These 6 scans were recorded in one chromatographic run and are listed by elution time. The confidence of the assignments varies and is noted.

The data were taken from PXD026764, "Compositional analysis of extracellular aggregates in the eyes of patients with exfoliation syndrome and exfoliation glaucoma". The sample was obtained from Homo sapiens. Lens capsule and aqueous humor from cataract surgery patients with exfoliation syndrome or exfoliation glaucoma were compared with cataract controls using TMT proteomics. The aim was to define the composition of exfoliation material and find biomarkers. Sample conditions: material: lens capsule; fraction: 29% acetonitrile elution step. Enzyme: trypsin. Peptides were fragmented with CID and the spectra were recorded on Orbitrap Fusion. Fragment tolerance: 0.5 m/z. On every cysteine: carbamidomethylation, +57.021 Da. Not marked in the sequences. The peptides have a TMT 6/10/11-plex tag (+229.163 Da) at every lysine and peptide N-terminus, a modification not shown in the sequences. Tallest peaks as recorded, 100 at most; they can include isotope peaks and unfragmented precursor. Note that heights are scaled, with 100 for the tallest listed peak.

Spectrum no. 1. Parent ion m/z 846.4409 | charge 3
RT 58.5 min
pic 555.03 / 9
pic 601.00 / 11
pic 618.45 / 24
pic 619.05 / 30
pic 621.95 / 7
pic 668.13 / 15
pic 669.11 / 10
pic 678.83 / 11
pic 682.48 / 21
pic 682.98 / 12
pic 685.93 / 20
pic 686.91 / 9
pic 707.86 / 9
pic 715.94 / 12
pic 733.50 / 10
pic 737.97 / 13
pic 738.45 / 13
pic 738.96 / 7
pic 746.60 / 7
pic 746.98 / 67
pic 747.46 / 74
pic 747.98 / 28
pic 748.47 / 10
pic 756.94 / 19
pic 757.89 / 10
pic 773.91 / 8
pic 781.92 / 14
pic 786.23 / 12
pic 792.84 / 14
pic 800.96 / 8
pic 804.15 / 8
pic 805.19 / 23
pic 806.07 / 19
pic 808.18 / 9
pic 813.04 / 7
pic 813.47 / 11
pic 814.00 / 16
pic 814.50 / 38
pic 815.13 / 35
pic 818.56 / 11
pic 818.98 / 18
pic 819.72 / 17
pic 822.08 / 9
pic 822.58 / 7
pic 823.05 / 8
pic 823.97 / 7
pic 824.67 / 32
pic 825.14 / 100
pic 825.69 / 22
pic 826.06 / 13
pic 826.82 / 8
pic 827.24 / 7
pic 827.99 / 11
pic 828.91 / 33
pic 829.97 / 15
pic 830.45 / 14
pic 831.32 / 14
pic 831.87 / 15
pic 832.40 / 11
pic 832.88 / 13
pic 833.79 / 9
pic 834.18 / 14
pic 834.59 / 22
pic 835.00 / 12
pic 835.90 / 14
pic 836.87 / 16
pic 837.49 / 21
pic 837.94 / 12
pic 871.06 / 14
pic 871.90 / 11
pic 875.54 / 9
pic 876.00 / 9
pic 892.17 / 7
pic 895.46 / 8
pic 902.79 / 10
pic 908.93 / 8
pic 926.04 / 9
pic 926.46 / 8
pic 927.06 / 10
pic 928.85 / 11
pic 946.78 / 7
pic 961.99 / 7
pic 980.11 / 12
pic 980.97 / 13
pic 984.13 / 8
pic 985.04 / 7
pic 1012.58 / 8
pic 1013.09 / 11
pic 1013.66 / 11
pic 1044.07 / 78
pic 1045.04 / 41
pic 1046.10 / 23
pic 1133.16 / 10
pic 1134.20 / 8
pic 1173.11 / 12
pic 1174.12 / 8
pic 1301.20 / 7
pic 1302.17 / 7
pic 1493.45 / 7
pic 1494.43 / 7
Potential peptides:
- LLVLHSQTDQEPTCPLGM(ox)PR	very low
- LLVLHSQTDQEPTCP(ox)LGMPR	very low
- LLVLHSQTDQEP(ox)TCPLGMPR	very low
- LLVLHSQTDQEPTCPLGMP(ox)R	very low
The fragments leave the site open.
Ions assigned, assuming the first: y6 685.93 | y9 1044.07 | y11 1301.20 | b3 555.03 | b4 668.13 | b5 805.19 | b6 892.17 | b9^2 619.05 | b10^2 682.48 | b11 1493.45 | b11^2 747.46 | b18^2 1133.16 | y10 or b19-18^2 1173.11 | y6 isotope 686.91 | y9 isotope 1045.04 | y11 isotope 1302.17 | b11 isotope 1494.43

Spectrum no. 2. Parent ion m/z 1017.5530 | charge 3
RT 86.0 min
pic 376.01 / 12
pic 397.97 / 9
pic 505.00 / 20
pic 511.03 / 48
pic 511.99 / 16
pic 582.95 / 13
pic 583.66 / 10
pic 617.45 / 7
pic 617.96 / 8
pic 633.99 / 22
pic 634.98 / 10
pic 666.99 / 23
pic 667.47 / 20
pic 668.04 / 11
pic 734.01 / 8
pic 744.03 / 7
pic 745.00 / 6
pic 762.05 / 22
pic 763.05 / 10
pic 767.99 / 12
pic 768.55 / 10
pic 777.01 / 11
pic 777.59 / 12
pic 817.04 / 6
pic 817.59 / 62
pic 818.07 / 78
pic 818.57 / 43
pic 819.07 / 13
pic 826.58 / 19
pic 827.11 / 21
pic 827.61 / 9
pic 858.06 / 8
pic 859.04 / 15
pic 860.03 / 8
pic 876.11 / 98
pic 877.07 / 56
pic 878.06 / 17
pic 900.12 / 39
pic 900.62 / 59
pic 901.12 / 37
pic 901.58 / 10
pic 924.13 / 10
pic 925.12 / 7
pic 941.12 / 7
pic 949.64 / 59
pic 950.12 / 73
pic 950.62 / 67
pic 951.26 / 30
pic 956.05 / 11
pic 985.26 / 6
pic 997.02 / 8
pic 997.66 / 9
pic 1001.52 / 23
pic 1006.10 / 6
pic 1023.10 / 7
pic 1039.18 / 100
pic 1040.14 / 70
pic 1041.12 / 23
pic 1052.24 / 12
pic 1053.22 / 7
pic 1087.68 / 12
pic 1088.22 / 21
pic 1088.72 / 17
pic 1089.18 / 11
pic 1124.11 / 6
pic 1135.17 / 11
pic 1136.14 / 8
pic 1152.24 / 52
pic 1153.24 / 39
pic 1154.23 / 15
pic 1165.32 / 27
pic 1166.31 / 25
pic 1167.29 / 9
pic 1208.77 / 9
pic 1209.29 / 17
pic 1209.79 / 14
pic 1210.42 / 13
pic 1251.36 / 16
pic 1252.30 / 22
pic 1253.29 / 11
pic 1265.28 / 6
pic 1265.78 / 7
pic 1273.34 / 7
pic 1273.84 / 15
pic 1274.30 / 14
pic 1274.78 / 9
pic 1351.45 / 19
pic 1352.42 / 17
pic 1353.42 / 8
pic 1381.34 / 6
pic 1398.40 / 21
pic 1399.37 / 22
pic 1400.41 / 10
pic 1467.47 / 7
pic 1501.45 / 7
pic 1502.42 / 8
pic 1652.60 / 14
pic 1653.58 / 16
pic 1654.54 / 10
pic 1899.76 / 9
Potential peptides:
- PALPSTQQLSVDSVFVLYNQEEK	high
Ions assigned: y1 376.01 | y2 505.00 | y3 633.99 | y4 762.05 | y5 876.11 | y6 1039.18 | y7 1152.24 | y8 1251.36 | y9 1398.40 | b2 397.97 | b3 511.03 | b7 924.13 | b8 1052.24 | b9 1165.32 | b10 1252.30 | b11 1351.45 | b13^2 777.59 | b14 1652.60 | b14^2 827.11 | b15^2 900.62 | b16^2 950.12 | b18^2 1087.68 | b20^2 1209.29 | b21^2 1273.84 | y4-18 744.03 | y5-18 858.06 | y9-17 1381.34 | b14-18^2 817.59 | b3 isotope 511.99 | y3 isotope 634.98 | y4 isotope 763.05 | y5 isotope 877.07 | b7 isotope 925.12 | y6 isotope 1040.14 | b8 isotope 1053.22 | y7 isotope 1153.24 | b9 isotope 1166.31 | b10 isotope 1253.29 | b11 isotope 1352.42 | y9 isotope 1399.37 | b14 isotope 1653.58

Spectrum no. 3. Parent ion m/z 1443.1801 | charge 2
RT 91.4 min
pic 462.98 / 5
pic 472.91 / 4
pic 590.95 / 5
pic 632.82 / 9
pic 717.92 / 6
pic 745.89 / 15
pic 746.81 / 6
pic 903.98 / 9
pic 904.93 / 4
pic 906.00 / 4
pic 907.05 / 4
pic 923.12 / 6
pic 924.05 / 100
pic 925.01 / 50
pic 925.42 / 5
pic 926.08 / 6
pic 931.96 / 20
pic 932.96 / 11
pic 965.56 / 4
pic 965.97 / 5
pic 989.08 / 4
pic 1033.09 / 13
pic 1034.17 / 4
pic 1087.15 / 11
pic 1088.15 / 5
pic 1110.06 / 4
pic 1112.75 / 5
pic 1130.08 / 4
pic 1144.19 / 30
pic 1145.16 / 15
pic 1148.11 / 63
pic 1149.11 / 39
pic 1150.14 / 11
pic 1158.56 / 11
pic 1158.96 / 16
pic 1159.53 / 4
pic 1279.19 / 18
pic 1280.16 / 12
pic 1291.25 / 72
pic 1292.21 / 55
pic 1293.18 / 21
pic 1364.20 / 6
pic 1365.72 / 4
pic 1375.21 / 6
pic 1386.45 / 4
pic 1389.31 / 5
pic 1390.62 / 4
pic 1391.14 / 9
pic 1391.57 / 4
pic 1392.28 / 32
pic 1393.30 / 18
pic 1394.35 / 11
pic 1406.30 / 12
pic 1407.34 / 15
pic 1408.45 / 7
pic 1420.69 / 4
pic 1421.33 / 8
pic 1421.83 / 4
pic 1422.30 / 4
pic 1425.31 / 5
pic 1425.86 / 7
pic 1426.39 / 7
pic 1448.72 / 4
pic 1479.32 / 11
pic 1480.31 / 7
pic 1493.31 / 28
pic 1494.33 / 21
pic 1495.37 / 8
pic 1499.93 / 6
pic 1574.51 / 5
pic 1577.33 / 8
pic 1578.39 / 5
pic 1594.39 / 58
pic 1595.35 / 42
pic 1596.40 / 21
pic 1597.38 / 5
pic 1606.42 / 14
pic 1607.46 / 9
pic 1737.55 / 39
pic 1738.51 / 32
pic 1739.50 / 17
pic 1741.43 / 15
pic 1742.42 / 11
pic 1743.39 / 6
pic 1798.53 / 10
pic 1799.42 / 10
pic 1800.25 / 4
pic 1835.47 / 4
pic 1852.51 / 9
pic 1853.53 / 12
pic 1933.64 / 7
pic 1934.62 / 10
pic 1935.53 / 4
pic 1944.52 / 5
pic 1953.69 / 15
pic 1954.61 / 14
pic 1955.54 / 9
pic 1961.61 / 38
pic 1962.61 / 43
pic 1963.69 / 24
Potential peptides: no confident match

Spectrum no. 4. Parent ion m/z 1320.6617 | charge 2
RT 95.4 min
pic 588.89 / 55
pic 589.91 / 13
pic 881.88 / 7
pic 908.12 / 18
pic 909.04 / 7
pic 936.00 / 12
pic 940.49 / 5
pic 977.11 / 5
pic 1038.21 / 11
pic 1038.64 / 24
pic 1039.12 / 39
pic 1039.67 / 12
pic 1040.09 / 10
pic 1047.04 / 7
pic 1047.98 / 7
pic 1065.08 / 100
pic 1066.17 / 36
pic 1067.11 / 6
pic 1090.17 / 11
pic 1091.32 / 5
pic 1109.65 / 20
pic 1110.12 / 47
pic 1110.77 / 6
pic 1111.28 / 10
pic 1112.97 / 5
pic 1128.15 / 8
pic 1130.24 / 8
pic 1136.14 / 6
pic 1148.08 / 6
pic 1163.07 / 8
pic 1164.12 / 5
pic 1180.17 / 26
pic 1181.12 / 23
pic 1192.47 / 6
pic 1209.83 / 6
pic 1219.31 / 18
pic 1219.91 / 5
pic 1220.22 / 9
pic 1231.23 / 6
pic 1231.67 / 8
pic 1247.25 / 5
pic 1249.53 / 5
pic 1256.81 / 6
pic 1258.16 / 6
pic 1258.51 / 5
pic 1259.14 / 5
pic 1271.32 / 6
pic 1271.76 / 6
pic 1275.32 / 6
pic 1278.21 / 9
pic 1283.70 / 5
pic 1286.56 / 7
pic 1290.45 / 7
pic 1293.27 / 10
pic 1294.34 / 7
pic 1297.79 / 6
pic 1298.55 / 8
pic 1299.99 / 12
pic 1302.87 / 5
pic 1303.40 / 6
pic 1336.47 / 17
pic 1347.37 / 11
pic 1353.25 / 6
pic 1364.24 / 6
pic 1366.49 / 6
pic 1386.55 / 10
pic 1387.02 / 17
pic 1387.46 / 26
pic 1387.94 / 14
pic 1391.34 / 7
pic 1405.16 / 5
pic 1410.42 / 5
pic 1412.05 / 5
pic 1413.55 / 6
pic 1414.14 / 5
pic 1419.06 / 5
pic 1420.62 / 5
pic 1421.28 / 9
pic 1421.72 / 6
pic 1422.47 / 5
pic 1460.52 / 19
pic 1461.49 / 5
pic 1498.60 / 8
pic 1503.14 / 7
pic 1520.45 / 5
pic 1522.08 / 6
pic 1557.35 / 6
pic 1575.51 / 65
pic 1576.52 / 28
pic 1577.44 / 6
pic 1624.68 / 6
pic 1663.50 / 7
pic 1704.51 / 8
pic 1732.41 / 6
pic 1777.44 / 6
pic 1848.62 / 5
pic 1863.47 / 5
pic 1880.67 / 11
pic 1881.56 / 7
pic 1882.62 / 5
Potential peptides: unidentified

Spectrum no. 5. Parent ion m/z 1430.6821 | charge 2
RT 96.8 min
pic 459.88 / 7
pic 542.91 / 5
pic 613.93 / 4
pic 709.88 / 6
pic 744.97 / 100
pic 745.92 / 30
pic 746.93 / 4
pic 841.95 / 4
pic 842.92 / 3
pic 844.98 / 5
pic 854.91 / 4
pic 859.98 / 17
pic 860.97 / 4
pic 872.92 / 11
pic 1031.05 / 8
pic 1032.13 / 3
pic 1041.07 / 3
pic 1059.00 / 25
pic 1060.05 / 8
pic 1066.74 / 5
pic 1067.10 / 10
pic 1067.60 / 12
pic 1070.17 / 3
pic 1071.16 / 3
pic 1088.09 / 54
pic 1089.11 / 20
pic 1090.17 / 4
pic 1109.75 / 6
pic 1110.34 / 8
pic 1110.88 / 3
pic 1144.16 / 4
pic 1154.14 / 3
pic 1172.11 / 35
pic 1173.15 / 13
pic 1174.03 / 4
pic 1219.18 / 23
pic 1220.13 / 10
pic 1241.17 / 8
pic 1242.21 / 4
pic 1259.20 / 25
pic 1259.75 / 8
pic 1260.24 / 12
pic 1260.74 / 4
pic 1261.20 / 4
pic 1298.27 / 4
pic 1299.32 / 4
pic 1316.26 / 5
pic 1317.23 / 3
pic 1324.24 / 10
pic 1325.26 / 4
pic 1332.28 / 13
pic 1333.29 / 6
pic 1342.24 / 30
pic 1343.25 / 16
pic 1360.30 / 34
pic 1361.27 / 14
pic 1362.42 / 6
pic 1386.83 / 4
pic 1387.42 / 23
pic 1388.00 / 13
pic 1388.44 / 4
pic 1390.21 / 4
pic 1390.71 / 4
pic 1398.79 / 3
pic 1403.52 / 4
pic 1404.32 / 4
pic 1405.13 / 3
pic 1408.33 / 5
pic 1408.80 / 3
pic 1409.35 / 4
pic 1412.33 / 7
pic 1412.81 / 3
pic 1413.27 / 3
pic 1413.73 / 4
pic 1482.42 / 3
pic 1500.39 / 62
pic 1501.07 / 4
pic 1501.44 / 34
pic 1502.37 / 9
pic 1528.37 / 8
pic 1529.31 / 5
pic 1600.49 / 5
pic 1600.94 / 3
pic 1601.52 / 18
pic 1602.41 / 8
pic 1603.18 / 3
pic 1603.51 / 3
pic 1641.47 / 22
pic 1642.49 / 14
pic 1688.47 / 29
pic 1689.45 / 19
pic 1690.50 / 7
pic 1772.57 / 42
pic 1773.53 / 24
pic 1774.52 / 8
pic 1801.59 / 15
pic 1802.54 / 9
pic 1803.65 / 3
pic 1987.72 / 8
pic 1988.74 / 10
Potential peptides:
- N(deam)DYSYWLSTPALMPMN(deam)MAPITGR	high
Ions assigned: y5 542.91 | y6 613.93 | y7 744.97 | y8 859.98 | y10 1088.09 | y11 1219.18 | y12 1332.28 | y14 1500.39 | y15 1601.52 | y16 1688.47 | y17 1801.59 | y18 1987.72 | b2 459.88 | b4 709.88 | b5 872.92 | b6 1059.00 | b7 1172.11 | b8 1259.20 | b9 1360.30 | b11 1528.37 | b12 1641.47 | b13 1772.57 | y10-18 1070.17 | y10-17 1071.16 | y14-18 1482.42 | y20-18^2 1110.34 | b6-18 1041.07 | b7-18 1154.14 | b8-18 1241.17 | b9-18 1342.24 | a6 1031.05 | a7 1144.16 | y7 isotope 745.92 | y8 isotope 860.97 | b6 isotope 1060.05 | y10 isotope 1089.11 | b7 isotope 1173.15 | y11 isotope 1220.13 | y12 isotope 1333.29 | b9 isotope 1361.27 | b11 isotope 1529.31 | y15 isotope 1602.41 | b12 isotope 1642.49 | y16 isotope 1689.45 | b13 isotope 1773.53 | y17 isotope 1802.54 | y18 isotope 1988.74

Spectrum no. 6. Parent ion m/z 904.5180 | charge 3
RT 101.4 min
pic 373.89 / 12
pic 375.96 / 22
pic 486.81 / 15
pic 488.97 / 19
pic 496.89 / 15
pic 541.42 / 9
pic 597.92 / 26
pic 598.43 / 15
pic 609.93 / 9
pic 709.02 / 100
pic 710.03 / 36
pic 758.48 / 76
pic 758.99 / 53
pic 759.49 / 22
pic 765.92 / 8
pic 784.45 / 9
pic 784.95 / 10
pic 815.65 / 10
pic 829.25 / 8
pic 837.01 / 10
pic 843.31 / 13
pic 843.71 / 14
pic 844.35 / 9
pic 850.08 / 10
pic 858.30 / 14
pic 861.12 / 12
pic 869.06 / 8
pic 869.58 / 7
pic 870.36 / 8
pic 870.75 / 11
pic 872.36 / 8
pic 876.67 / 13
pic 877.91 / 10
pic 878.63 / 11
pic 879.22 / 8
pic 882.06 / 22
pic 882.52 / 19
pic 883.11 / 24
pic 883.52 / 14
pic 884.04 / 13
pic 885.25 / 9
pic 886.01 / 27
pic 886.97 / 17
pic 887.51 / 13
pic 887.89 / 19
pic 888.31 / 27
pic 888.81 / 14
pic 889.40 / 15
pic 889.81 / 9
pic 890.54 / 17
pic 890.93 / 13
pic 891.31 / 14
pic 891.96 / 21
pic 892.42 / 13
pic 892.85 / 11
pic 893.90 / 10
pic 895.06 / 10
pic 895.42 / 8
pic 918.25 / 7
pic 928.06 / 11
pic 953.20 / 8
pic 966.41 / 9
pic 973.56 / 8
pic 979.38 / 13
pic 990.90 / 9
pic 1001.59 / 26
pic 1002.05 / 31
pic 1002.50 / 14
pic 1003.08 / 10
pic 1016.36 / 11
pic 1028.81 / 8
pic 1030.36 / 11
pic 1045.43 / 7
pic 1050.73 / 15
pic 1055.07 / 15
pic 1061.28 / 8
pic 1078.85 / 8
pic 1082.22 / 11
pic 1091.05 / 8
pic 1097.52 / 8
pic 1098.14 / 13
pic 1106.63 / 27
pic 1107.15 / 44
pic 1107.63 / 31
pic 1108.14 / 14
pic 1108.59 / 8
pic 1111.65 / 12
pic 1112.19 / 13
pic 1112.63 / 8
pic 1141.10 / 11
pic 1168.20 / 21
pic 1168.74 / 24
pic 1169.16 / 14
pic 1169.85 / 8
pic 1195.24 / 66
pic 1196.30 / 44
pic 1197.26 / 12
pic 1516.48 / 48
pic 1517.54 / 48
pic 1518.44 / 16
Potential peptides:
- IPGIVPM(ox)Q(deam)IPSPEVFEELIK	low
- IPGIVP(ox)MQ(deam)IPSPEVFEELIK	very low
- IPGIVPM(ox)QIPSPEVFEELIK selected as M+1	very low
Ions assigned, assuming the first: y1 375.96 | y2 488.97 | y11 1516.48 | y11^2 758.48 | y15^2 1002.05 | y17^2 1107.63 | b3 496.89 | b5 709.02 | b8 1082.22 | b9 1195.24 | b16^2 990.90 | b7 or y14^2 953.20 | b9 isotope 1196.30 | y11 isotope 1517.54